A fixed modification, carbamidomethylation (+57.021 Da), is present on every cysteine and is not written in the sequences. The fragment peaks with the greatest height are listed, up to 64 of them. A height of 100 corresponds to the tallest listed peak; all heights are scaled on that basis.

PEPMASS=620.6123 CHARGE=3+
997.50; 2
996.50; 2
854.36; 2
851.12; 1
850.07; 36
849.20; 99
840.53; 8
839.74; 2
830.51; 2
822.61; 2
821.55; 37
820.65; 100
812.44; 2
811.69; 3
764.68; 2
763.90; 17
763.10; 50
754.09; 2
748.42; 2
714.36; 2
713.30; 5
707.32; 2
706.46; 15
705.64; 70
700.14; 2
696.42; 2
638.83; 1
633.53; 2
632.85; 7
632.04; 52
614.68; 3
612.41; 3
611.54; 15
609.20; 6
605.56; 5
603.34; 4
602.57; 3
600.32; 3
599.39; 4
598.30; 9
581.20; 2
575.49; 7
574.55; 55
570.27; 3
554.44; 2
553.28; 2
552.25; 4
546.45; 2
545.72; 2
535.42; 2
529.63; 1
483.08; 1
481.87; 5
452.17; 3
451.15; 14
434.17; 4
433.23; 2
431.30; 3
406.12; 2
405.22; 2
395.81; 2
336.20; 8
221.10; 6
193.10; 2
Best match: YGDDFDGQTASLCVRR
Match confidence: confident, 99%
Molecular formula: C77H118N24O28S | Theoretical neutral mass: 1858.8268 Da | Intensity explained: 68% | Cleavages seen: 9 of 15 | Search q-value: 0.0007 | Order taken from the database: G7-Q8, S11-R16
Peak labels: [(395.81, "y6^2+"), (431.30, "y7^2+"), (481.87, "y8^2+"), (574.55, "y10^2+"), (632.04, "y11^2+"), (705.64, "y12^2+"), (763.10, "y13^2+"), (820.65, "y14^2+"), (849.20, "y15^2+"), (221.10, "b2"), (336.20, "b3"), (451.15, "b4"), (598.30, "b5"), (713.30, "b6"), (433.23, "b4-H2O"), (452.17, "b4 M+1"), (599.39, "b5 M+1"), (714.36, "b6 M+1")]

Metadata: The sample was sourced from Chlamydomonas reinhardtii. Sample details: run type: fraction series; strain: UTEX 2337 (cell wall-less); material: whole cells; extract: nuclear extract (CelLytic PN kit); method: size exclusion fractionation (BioSep-SEC-s4000), Orbitrap Fusion; fraction: 34. Digestion was done with trypsin. Expect fragment mass errors of up to 0.5 m/z.